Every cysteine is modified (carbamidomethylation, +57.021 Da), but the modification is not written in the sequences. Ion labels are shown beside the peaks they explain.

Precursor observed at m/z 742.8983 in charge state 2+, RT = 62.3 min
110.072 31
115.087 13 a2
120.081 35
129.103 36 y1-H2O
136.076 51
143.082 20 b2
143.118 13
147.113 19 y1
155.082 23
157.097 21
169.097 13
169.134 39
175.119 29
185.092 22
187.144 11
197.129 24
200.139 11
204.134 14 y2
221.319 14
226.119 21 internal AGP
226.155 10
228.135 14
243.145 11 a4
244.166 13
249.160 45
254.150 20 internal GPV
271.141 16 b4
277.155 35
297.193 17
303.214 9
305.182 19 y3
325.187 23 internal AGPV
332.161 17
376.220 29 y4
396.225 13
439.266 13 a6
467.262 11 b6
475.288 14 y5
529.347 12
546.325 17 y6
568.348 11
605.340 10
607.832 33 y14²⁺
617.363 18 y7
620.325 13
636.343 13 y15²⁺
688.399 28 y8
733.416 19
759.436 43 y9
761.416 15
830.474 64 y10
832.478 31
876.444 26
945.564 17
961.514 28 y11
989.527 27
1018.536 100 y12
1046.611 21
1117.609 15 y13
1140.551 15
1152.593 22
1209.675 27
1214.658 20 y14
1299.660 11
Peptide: AAAGPVGMAAAAAVATGK, probability 99%
Mass error: +0.2 ppm; Matched intensity: 45%; Bond coverage: 16 of 17; Protein match: Nuclear respiratory factor 1 (NRF1, Q16656); Species: Homo sapiens; Neutral mass: 1483.782 Da

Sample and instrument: Sample origin: Homo sapiens. Sample conditions: material: bladder tissue; method: LC-MS/MS, Q Exactive HF. Tandem mass spectra were obtained by HCD.